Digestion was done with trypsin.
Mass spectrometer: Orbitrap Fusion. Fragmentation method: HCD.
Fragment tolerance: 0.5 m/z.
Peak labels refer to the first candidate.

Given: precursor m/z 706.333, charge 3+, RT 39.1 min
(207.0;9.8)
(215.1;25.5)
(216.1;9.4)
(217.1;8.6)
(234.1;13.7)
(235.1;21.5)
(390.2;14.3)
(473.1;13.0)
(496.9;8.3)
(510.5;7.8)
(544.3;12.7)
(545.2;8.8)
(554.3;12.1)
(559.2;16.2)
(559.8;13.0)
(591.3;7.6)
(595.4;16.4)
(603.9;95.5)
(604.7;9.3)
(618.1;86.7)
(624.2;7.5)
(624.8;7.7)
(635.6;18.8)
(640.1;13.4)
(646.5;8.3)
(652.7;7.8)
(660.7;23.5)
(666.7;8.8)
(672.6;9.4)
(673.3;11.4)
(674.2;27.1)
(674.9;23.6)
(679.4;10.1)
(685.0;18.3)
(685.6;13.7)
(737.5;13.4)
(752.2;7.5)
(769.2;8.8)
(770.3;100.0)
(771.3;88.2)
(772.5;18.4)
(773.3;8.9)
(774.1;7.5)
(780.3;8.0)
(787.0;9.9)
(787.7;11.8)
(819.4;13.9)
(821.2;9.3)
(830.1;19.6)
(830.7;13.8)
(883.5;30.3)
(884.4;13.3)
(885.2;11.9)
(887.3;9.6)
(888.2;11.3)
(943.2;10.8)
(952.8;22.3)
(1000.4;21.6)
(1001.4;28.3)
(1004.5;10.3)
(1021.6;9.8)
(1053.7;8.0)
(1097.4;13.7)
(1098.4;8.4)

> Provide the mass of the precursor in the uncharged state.
M = (m/z − 1.00728) × 3 = 2115.977 Da.

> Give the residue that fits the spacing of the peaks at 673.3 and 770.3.
Gap 97.0: proline (P), residue mass 97.1.

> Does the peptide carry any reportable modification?
Yes - oxidation on M16.

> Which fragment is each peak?
- 215.1: b2
- 234.1: y2
- 544.3: y4
- 559.2: y9^2
- 618.1: b11^2
- 673.3: y5
- 674.2: b12^2
- 737.5: y12^2
- 752.2: y6-H2O
- 770.3: y6
- 773.3: b7
- 787.7: b14^2
- 830.1: y14^2
- 883.5: y7
- 884.4: y7 isotope
- 1000.4: b9
- 1097.4: b10
- 1098.4: b10 isotope

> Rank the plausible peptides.
VDEDGKEINPHIPEYM[+15.9949]SK 0.99

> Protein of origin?
Pre-mRNA-splicing factor SLU7-B (SMP2, O23174), residues 33 to 50; the same sequence is also encoded elsewhere (other genes: 1).

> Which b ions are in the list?
b2, b7, b9, b10, b11, b12 and b14.